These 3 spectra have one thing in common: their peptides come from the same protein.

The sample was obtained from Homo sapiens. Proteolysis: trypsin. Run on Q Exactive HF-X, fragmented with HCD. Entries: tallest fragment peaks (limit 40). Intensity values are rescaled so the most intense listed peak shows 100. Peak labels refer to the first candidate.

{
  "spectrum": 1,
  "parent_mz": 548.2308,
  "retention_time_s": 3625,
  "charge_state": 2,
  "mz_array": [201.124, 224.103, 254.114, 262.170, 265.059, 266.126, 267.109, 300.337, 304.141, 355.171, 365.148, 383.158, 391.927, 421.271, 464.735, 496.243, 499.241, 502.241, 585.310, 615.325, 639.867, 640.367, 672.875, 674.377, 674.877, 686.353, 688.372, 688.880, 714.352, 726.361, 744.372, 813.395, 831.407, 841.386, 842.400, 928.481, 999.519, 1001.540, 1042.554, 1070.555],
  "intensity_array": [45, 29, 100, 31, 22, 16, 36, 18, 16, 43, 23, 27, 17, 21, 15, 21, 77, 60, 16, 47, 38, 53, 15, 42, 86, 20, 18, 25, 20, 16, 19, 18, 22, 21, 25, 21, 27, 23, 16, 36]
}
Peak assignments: y3 +AQH (355.171), y4 +F (502.241), y5 +L (615.325), y6 +E (744.372), y7 +S (831.407), y8 2+ +P (464.735), b2 +S[Phospho]P (265.059), y2-H2O (266.126), y2-NH3 (267.109), y6-H2O (726.361), y7-H2O (813.395), b3-H3PO4 (254.114), b4-H3PO4 (383.158), b5-H3PO4 (496.243), b7-H3PO4 (714.352), b8-H3PO4 (842.400), p-H3PO4 2+ (499.241)
Best candidate: S[Phospho]PSELFAQH
Conf.: 99%

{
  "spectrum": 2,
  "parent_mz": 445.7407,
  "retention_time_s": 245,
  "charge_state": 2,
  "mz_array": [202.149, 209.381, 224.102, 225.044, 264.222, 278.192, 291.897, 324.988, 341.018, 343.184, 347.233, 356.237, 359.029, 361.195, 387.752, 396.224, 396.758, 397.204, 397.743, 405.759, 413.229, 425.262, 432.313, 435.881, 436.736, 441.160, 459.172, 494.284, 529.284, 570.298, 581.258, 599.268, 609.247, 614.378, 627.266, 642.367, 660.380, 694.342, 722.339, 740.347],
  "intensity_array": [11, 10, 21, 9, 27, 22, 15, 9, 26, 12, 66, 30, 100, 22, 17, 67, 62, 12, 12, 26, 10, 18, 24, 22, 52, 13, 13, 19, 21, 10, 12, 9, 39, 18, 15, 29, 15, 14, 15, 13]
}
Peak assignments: y2 +LK[Label:2H(4)] (264.222), y4 +PA (432.313), b3 +ER[Label:13C(6)]S[Phospho] (459.172), b5 +PA (627.266), b6 +L (740.347), b3-H3PO4 (361.195), b3-H2O (441.160), b5-H3PO4 (529.284), b5-H2O (609.247), b6-H3PO4 (642.367), b6-H2O (722.339), a5 (599.268), p-H3PO4 2+ (396.758), p-H2O 2+ (436.736)
Best candidate: ER[Label:13C(6)]S[Phospho]PALK[Label:2H(4)]
Conf.: 90%

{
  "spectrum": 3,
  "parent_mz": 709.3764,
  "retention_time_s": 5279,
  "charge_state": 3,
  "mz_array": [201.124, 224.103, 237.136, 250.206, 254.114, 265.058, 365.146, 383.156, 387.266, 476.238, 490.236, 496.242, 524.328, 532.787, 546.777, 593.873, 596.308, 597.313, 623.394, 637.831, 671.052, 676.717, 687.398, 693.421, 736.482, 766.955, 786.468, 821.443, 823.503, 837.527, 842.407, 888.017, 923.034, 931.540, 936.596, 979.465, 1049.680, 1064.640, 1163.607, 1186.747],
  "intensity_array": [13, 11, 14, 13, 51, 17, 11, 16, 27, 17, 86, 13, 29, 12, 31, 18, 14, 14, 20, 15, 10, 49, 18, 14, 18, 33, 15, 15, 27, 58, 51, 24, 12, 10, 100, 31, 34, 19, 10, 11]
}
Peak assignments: y2 +VK[Label:2H(4)] (250.206), y3 +H (387.266), y4 +H (524.328), y5 +V (623.394), y6 +I (736.482), y7 +T (837.527), y8 +V (936.596), y9 +I (1049.680), y10 +H (1186.747), y10 2+ (593.873), y12 2+ +AQ (693.421), y13 2+ +F (766.955), y14 2+ +L (823.503), y15 2+ +E (888.017), y16 2+ +S (931.540), b2 +S[Phospho]P (265.058), y16-NH3 2+ (923.034), b3-H3PO4 (254.114), b4-H3PO4 (383.156), b5-H3PO4 (496.242), b8-H3PO4 (842.407), b9-H3PO4 (979.465), b9-H3PO4 2+ (490.236), b10-H3PO4 2+ (546.777), b11-H3PO4 2+ (596.308), b15-H3PO4 2+ (821.443), p-H3PO4 3+ (676.717), VT internal (201.124), VH internal (237.136)
Best candidate: S[Phospho]PSELFAQHIVTIVHHVK[Label:2H(4)]
Conf.: 98%

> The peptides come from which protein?
Thyroid hormone receptor-associated protein 3 (THRAP3, Q9Y2W1).

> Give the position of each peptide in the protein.
ERSPALK (246-252), SPSELFAQH (622-630), SPSELFAQHIVTIVHHVK (622-639).

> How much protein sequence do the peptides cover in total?
3%, that is 25 of 955 residues.